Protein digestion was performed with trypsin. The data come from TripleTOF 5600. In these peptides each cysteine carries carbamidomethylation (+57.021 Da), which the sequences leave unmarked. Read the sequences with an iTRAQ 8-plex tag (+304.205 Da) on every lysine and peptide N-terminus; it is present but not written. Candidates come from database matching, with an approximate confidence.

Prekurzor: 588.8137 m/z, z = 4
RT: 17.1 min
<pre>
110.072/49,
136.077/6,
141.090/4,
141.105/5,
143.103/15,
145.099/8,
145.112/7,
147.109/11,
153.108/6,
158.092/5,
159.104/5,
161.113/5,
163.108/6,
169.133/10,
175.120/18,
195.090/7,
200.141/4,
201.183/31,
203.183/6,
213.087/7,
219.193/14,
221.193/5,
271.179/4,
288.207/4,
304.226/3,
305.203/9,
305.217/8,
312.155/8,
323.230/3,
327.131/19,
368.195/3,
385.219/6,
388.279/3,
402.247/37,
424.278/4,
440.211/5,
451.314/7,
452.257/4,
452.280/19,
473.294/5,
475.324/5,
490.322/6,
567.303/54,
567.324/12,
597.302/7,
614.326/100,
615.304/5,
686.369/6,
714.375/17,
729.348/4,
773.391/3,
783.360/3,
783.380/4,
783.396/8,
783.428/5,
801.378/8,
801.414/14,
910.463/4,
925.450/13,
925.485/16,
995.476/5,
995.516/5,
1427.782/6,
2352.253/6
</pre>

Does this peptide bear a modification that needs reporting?
No reportable modification.

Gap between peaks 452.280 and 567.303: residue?
The gap comes to 115.023. The residue that fits is aspartate (D), residue mass 115.027.

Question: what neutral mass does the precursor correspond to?
2351.226 Da, i.e. (m/z − 1.00728) × 4.

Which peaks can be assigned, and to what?
175.120 is y1 +R | 288.207 is y2 +L | 402.247 is y3 +N | 614.326 is y5 +PD | 729.348 is y6 +D | 925.485 is y8 +PV | 452.280 is b1 +F | 567.303 is b2 +D | 714.375 is b3 +F | 801.414 is b4 +S | 995.476 is b6 +HG | 1427.782 is b7 +K | 158.092 is y1-NH3 | 271.179 is y2-NH3 | 385.219 is y3-NH3 | 597.302 is y5-NH3 | 783.396 is b4-H2O | 424.278 is a1 | 686.369 is a3 | 2352.253 is parent | 213.087 is int(DP) | 312.155 is int(PVD) | 327.131 is int(PDN) | 440.211 is int(PDNL) | 110.072 is Imm-H

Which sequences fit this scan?
FDFSHGKPVDPDNLR (99%)